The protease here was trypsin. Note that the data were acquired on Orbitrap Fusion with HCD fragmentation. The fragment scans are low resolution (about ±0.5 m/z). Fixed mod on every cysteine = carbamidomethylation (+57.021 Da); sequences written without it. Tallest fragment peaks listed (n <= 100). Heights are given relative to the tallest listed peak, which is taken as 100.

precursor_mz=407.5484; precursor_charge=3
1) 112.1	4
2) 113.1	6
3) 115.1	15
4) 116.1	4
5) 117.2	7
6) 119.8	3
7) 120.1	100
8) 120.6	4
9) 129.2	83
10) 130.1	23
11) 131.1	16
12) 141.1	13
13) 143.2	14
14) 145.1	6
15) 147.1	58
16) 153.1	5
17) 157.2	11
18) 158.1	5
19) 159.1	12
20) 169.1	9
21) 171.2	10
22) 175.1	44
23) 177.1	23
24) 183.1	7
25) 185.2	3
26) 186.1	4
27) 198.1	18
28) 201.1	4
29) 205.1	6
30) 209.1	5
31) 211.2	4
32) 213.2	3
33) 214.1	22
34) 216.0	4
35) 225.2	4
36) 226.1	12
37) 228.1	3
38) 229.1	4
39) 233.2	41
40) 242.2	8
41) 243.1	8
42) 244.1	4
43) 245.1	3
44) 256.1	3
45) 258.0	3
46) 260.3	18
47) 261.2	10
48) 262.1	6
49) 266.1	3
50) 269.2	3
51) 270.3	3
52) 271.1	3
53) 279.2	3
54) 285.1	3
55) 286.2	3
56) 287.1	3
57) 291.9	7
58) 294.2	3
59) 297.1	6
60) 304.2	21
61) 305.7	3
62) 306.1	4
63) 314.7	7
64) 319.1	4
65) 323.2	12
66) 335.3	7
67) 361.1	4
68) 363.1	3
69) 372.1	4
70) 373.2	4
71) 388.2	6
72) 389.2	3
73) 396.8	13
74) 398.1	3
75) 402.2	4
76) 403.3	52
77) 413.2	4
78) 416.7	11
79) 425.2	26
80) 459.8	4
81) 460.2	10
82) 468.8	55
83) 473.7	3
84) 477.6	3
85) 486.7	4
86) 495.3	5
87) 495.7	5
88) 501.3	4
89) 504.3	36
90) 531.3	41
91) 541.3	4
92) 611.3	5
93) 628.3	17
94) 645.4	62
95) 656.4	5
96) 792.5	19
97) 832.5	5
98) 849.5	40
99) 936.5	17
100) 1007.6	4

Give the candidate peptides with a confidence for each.
1) GGVASGFNKVER (99%)

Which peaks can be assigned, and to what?
115.1 (b2), 120.1 (immonium F), 143.2 (b4 2+), 157.2 (y1-H2O), 175.1 (y1), 186.1 (a3), 214.1 (b3), 285.1 (b4), 286.2 (y2-H2O), 304.2 (y2), 323.2 (y5 2+), 396.8 (y6 2+), 403.3 (y3), 425.2 (y7 2+), 468.8 (y8 2+), 504.3 (y9 2+), 531.3 (y4), 628.3 (y5-NH3), 645.4 (y5), 792.5 (y6), 849.5 (y7), 936.5 (y8), 1007.6 (y9)

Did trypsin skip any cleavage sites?
Yes, 1: after K9.

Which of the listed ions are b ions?
b2, b3 and b4.